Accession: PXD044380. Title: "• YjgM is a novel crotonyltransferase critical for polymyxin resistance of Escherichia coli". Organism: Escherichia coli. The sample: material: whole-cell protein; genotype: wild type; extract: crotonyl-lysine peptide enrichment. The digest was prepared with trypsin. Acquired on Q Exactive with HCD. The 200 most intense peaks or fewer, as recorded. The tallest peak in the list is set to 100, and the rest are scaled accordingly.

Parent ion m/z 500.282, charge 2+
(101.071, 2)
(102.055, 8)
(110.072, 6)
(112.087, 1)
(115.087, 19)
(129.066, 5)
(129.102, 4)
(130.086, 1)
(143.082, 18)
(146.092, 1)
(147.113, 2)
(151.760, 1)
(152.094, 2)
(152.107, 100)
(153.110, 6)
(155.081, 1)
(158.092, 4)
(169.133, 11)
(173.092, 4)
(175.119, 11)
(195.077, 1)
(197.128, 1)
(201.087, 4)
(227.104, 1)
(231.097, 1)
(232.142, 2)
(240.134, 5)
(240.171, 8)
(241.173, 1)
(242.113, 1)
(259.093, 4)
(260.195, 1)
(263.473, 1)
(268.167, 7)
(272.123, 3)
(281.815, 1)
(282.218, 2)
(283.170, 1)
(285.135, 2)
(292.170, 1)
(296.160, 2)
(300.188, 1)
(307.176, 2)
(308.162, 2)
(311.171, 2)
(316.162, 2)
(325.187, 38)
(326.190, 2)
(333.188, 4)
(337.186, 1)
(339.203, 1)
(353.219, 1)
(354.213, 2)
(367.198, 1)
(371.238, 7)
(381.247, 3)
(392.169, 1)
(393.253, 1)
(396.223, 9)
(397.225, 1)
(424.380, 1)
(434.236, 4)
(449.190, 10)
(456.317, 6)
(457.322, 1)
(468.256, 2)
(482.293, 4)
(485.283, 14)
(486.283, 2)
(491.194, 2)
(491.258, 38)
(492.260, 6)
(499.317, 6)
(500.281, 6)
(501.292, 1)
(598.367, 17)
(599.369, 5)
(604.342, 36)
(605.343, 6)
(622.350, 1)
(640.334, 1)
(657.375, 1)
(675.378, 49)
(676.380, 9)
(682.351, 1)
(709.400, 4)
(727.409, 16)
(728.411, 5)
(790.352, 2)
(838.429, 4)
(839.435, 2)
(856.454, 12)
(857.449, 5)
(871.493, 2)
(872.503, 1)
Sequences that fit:
- GAK[+68.0262]AIGTTGR: high, 99%
PTMs: crotonylation on K3 | Elemental formula: C42H74N14O14 | Monoisotopic mass: 998.5509 Da | Backbone bonds with an ion: 8 of 9 | From protein: Adenylosuccinate synthetase (purA, P0A7D6) | Protein positions: 123-132 | Taxon: Escherichia coli | Precursor neutral mass: 998.549 Da | Residues the ladder does not order: G1-A2
Peak identities: 101.07 = a2+, 112.09 = R-NH3 immonium, 129.07 = b2+, 158.09 = y1-NH3+, 175.12 = y1+, 232.14 = y2+, 307.18 = b3-H2O+, 308.16 = b3-NH3+, 316.16 = y3-NH3+, 325.19 = b3+, 326.19 = b3+ iso1, 333.19 = y3+, 339.20 = internal AK[+68.0262]A, 381.25 = internal K[+68.0262]AI, 396.22 = b4+, 397.23 = b4+ iso1, 434.24 = y4+, 491.26 = y5+, 492.26 = y5+ iso1, 500.28 = parent++, 604.34 = y6+, 605.34 = y6+ iso1, 675.38 = y7+, 676.38 = y7+ iso1, 871.49 = y8+, 872.50 = y8+ iso1